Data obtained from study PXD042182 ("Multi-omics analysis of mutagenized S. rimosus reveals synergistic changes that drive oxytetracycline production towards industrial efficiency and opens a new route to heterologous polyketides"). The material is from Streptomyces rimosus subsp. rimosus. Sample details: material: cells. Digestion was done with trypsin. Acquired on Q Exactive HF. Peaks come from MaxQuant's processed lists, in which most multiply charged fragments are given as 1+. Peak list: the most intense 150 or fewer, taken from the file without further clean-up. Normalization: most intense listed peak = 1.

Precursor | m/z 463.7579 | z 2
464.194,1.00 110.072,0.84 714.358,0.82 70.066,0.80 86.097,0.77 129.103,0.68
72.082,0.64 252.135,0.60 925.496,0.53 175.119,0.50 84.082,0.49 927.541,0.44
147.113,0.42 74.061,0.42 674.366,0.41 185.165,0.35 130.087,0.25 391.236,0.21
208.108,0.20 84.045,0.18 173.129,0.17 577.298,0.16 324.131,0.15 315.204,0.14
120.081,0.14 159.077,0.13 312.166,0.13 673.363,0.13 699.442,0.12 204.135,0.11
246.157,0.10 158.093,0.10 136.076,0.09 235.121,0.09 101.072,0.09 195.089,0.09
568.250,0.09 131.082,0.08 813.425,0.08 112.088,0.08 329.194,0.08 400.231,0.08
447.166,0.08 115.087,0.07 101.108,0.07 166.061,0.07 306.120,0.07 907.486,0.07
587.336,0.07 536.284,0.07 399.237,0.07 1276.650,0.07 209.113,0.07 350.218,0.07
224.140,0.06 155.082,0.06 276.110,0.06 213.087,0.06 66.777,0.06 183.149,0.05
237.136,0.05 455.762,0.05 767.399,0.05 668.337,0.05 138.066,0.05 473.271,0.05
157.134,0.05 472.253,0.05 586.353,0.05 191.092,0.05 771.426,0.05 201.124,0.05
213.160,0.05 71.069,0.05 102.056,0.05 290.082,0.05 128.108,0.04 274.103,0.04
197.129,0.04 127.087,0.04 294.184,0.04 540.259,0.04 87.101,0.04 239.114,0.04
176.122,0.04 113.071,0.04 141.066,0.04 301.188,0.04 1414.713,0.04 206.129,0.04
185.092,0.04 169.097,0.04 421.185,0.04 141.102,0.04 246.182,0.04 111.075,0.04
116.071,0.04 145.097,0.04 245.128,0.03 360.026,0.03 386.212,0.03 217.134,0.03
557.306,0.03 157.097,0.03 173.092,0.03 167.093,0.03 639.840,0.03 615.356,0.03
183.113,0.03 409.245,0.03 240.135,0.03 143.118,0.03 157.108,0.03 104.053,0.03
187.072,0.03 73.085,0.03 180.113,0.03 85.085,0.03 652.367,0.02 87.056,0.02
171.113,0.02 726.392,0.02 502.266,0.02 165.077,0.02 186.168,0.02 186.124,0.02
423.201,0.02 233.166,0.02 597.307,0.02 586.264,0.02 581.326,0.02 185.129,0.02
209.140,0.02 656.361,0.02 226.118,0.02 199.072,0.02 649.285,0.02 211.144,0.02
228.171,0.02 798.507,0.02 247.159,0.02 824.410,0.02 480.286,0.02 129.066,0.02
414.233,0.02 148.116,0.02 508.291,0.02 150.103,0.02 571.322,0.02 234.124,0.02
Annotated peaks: immonium P at 70.066, immonium P iso1 at 71.069, immonium V at 72.082, immonium V iso1 at 73.085, immonium E-H2O at 84.045, immonium K-NH3 at 84.082, immonium K-NH3 iso1 at 85.085, immonium L/I at 86.097, immonium L/I iso1 at 87.101, immonium K at 101.108, immonium E at 102.056, immonium H at 110.072, immonium H iso1 at 111.075, immonium F at 120.081, y1-H2O at 129.103, y1-NH3 at 130.087, y1 at 147.113, y1 iso1 at 148.116, a2 at 185.165, a2 iso1 at 186.168, b2 at 213.160, y2 at 294.184, int HGE-H2O at 306.120, int HGE at 324.131, b3 at 350.218, y3 at 391.236, int HGEP at 421.185, int VHGE at 423.201, y4-H2O at 502.266, a5 at 508.291, b5 at 536.284, y5 at 577.298, y6 at 714.358, y7 at 813.425
Best candidate: LVHGEPFK - firm
PTMs: none
Explained intensity: 45%
Bonds covered: 6 of 7
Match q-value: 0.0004
Source protein: Acyl-CoA dehydrogenase (mmgC11, A0ABY3Z5Q7)
Measured neutral mass: 925.501 Da